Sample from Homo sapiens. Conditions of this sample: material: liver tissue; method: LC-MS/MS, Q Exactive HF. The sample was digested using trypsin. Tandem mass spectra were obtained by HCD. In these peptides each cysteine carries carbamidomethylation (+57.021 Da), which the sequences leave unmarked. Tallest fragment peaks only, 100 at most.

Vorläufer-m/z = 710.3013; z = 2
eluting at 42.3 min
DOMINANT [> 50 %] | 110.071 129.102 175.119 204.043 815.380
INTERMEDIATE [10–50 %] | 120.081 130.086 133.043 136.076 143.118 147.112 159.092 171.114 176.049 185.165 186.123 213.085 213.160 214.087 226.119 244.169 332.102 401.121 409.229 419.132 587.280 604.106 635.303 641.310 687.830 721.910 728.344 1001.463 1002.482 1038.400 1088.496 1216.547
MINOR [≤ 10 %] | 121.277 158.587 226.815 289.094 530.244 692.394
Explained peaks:
175.119 y1
409.229 y3
641.310 y5
728.344 y6
815.380 y7
1001.463 y8
1088.496 y9
1216.547 y10
204.043 b1
332.102 b2
419.132 b3
401.121 b3-H2O
176.049 a1
110.071 immonium H
133.043 immonium C(cam)
159.092 immonium W
ID: [Carbamyl]-CQSWSSMTPHR
Confidence in the match: 0.99
Molecular formula: C57H86N20O19S2
Monoisotopic mass: 1418.5820 Da
Precursor error: +4.3 ppm
Share of listed intensity explained: 54%
Precursor neutral mass: 1418.588 Da
Order taken from the database: M7-T8, P9-H10